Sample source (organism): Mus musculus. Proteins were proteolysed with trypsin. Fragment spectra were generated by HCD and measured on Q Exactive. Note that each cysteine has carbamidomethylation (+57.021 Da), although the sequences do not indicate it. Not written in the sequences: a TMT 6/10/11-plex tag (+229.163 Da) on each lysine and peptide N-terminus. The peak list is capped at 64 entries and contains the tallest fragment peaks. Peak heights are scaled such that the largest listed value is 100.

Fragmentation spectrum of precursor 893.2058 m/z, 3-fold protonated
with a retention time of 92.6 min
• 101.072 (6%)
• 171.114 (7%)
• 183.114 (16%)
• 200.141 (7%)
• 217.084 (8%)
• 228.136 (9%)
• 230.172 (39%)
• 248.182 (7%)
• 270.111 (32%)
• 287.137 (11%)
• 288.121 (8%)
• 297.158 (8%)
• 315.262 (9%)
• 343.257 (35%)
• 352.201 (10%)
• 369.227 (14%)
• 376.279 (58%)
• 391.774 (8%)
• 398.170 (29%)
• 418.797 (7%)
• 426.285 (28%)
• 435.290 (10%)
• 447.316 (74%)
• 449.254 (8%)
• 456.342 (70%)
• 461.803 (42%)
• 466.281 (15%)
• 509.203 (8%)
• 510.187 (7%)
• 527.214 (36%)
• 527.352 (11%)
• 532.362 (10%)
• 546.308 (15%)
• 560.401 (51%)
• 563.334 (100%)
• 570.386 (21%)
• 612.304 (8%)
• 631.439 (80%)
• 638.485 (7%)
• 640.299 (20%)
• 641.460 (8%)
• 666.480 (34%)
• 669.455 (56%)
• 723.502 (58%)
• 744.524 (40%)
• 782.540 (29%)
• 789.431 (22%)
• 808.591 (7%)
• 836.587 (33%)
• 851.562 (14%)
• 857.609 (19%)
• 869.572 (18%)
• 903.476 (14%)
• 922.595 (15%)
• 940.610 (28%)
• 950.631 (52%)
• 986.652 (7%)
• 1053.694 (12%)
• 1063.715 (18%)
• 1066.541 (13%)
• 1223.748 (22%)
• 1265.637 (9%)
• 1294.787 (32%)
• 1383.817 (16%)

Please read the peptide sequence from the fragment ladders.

Precursor record: m/z 893.2058 | charge 3+ | neutral mass 2676.596 Da.

The y ladder begins at 19.018 (water plus a proton) and is read from the C-terminus:
y1 376.279: +357.261 = K(+229.16)
y2 447.316: +71.037 = A
y3 560.401: +113.085 = L/I
y4 631.439: +71.038 = A
y5 744.524: +113.085 = L/I
y6 857.609: +113.085 = L/I
y7 986.652: +129.043 = E
y? 1383.817: +397.165 = residues not identified by this step
How far from the last y ion to MH+? 1293.79 = residues not identified by this step

We read the b series from the N-terminus, starting from a proton (1.007):
b1 343.257: +342.250 = L/I with the terminal +229.16
b2 456.342: +113.085 = L/I
b4 666.480: +210.138 = a gap (could be L/I + P, in either order)
b5 723.502: +57.022 = G
b6 836.587: +113.085 = L/I
b7 950.631: +114.044 = N
b8 1063.715: +113.084 = L/I
b9 1223.748: +160.033 = C(+57.02)
b10 1294.787: +71.039 = A

Putting the steps together: LL[210.138 Da]GLNLCA[397.165 Da]ELLALAK. This is not a full sequence. I and L are not distinguished.

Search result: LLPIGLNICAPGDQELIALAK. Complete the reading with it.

Gap 210.138 -> PI (210.137)
Gap 397.165 -> PGDQ (397.160)
Its calculated mass is 2676.565 Da, and the precursor gives 2676.596.

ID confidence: 90%
Assignments:
| m/z | ion |
|---|---|
| 101.072 | imm(Q) |
| 171.114 | int. IG |
| 200.141 | int. LN-CO |
| 228.136 | int. LN |
| 230.172 | cleaved tag |
| 270.111 | int. PGD |
| 315.262 | a1 |
| 343.257 | b1 |
| 376.279 | y1 |
| 398.170 | int. PGDQ |
| 447.316 | y2 |
| 456.342 | b2 |
| 527.214 | int. PGDQE |
| 560.401 | y3 |
| 631.439 | y4 |
| 638.485 | a4 |
| 640.299 | int. PGDQEL |
| 666.480 | b4 |
| 723.502 | b5 |
| 744.524 | y5 |
| 808.591 | a6 |
| 836.587 | b6 |
| 857.609 | y6 |
| 950.631 | b7 |
| 986.652 | y7 |
| 1063.715 | b8 |
| 1223.748 | b9 |
| 1294.787 | b10 |
| 1383.817 | y11 |